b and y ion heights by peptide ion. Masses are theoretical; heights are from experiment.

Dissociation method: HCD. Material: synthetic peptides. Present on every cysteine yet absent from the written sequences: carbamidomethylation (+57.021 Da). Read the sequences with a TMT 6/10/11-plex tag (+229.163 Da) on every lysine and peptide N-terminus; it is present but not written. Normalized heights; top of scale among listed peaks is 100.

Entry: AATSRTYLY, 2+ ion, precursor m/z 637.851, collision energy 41
```text
[182.081, 42%] y1
[295.165, 29%] y2
[301.207, 83%] b1
[358.716, 54%] b5++
[372.244, 75%] b2
[409.240, 17%] b6++
[452.232, 4%] y7++
[473.292, 100%] b3
[490.772, 25%] b7++
[547.314, 12%] b8++
[560.324, 77%] b4
[715.377, 12%] y5
[802.409, 23%] y6
[903.457, 17%] y7
[974.494, 33%] y8
[980.536, 8%] b7
```

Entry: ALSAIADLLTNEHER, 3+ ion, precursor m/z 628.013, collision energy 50
```text
[175.119, 32%] y1
[301.207, 53%] b1
[304.162, 9%] y2
[414.291, 46%] b2
[441.220, 15%] y3
[501.323, 96%] b3
[570.263, 5%] y4
[572.361, 100%] b4
[684.306, 5%] y5
[685.445, 21%] b5
[756.482, 6%] b6
[785.354, 10%] y6
[871.509, 22%] b7
[898.438, 4%] y7
[1011.522, 1%] y8
```

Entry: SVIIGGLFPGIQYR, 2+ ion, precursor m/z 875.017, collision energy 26
```text
[175.119, 16%] y1
[317.202, 26%] b1
[338.182, 4%] y2
[416.271, 58%] b2
[466.241, 9%] y3
[529.355, 78%] b3
[642.439, 91%] b4
[699.460, 22%] b5
[733.399, 50%] y6
[756.482, 12%] b6
[869.566, 35%] b7
[880.468, 26%] y7
[993.552, 7%] y8
[1016.634, 68%] b8
[1050.573, 24%] y9
[1107.595, 100%] y10
[1170.708, 2%] b10
[1220.679, 59%] y11
[1283.792, 7%] b11
[1333.763, 42%] y12
[1411.851, 6%] b12
[1432.831, 14%] y13
[1574.914, 7%] b13
```

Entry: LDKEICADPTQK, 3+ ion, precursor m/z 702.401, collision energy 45
```text
[343.254, 20%] b1
[376.276, 57%] y1
[408.273, 8%] b3++
[458.281, 68%] b2
[472.794, 45%] b4++
[504.334, 40%] y2
[529.337, 13%] b5++
[605.382, 29%] y3
[609.352, 12%] b6++
[644.870, 2%] b7++
[702.435, 100%] y4
[815.539, 7%] b3
[817.462, 7%] y5
[888.499, 4%] y6
[944.582, 17%] b4
[1048.529, 3%] y7
[1057.666, 6%] b5
[1217.696, 2%] b6
[1403.760, 7%] b8
```

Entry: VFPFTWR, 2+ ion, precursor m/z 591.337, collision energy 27
```text
[175.119, 97%] y1
[329.239, 100%] b1
[361.198, 8%] y2
[462.246, 5%] y3
[476.307, 59%] b2
[573.360, 6%] b3
[706.367, 35%] y5
[720.428, 28%] b4
[821.476, 43%] b5
[853.436, 60%] y6
[1007.555, 20%] b6
```

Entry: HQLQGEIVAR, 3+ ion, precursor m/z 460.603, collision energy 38
```text
[175.119, 29%] y1
[184.118, 11%] b1++
[246.156, 16%] y2
[248.147, 73%] b2++
[304.690, 12%] b3++
[345.224, 28%] y3
[367.229, 100%] b1
[368.719, 6%] b4++
[397.230, 5%] b5++
[458.309, 31%] y4
[461.751, 2%] b6++
[495.288, 73%] b2
[587.351, 8%] y5
[608.372, 18%] b3
[644.373, 50%] y6
[736.430, 1%] b4
[772.431, 18%] y7
[793.452, 1%] b5
[885.515, 3%] y8
[922.494, 1%] b6
```

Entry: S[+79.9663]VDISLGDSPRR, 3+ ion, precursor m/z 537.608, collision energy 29
```text
[175.119, 15%] y1
[214.640, 4%] y3++
[258.156, 100%] y4++
[315.670, 2%] y5++
[344.180, 4%] y6++
[397.169, 6%] b1
[400.722, 5%] y7++
[428.273, 2%] y3
[444.238, 8%] y8++
[500.780, 58%] y9++
[515.305, 7%] y4
[558.294, 3%] y10++
[607.828, 8%] y11++
[611.264, 17%] b3
[687.353, 7%] y6
[718.853, 5%] b11++
[724.348, 6%] b4
[811.380, 3%] b5
[1096.512, 8%] b8
```

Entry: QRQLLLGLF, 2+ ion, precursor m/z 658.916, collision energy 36
```text
[166.086, 23%] y1
[279.170, 10%] y2
[358.229, 5%] b1
[378.240, 25%] b4++
[434.782, 45%] b5++
[491.324, 39%] b6++
[514.330, 5%] b2
[519.835, 100%] b7++
[576.377, 39%] b8++
[755.473, 11%] b4
[868.557, 22%] b5
[981.641, 18%] b6
[1038.662, 52%] b7
[1151.746, 5%] b8
```

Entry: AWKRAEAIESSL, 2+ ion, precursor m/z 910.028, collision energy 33
```text
[219.134, 5%] y2
[301.207, 10%] b1
[435.209, 2%] y4
[487.287, 4%] b2
[600.866, 44%] b6++
[636.385, 21%] b7++
[666.888, 5%] y10++
[692.927, 30%] b8++
[757.448, 100%] b9++
[759.927, 7%] y11++
[800.964, 31%] b10++
[844.480, 40%] b11++
[975.511, 3%] y9
[1200.725, 3%] b6
[1332.768, 3%] y10
[1518.848, 4%] y11
```

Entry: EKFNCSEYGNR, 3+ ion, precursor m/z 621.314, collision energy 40
```text
[175.119, 100%] y1
[289.162, 7%] y2
[346.183, 23%] y3
[358.739, 31%] b2++
[359.213, 39%] b1
[432.273, 24%] b3++
[489.295, 51%] b4++
[509.247, 89%] y4
[569.310, 40%] b5++
[612.826, 52%] b6++
[638.289, 20%] y5
[677.347, 99%] b7++
[716.471, 5%] b2
[725.321, 36%] y6
[752.364, 25%] y10++
[758.879, 16%] b8++
[787.390, 17%] b9++
[844.411, 47%] b10++
[863.539, 2%] b3
[885.352, 34%] y7
[999.395, 30%] y8
[1146.463, 34%] y9
[1353.687, 3%] b7
```